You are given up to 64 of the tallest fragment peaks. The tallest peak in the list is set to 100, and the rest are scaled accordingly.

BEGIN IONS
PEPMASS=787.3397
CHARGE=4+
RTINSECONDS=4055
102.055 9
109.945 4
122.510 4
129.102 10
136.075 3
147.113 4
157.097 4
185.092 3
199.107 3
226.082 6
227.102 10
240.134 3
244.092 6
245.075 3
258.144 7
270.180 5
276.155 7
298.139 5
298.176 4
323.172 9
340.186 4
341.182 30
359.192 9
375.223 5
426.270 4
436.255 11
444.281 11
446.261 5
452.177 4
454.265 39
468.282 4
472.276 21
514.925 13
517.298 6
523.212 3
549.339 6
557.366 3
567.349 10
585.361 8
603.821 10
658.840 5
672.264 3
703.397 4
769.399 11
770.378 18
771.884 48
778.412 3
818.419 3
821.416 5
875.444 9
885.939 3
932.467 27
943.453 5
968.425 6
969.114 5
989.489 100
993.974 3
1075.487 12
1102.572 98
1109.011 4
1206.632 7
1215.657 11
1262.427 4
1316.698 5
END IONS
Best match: ENPEAMEEDDTDEVPEIKPAHFEESMK [fairly confident, 90%]
Molecular formula: C132H200N32O53S2
Mass error: -2.6 ppm
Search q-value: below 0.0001
Measured neutral mass: 3145.330 Da
Explained peaks:
m/z 102.055: a1
m/z 129.102: y1-H2O
m/z 147.113: y1
m/z 226.082: b2-H2O
m/z 244.092: b2
m/z 452.177: b4-H2O
m/z 514.925: y13+++
m/z 523.212: b5-H2O
m/z 658.840: y11++
m/z 672.264: b6
m/z 771.884: y13++
m/z 821.416: y14++
m/z 885.939: y15++
m/z 943.453: y16++
m/z 968.425: y25+++
m/z 993.974: y17++
m/z 1075.487: y9
m/z 1109.011: y19++
Probable co-eluting peptide: GVTTIIGGGDSVAAVEK, 2+, precursor 787.42. Ions: b2 157.097, b3 258.144, y2 276.155, b4 359.192, y3 375.223, y4 446.261, b5 472.276, y5 517.298, b6 585.361, y7 703.397, y8 818.419, y9 875.444, y10 932.467, y11 989.489, y12 1102.572, y13 1215.657, y14 1316.698

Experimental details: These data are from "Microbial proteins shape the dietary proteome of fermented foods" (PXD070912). Experimental condition: material: tempeh; extract: SDS lysate, S-Trap tryptic peptides. Protease used: trypsin. Which instrument and fragmentation? Orbitrap Exploris 480 and HCD.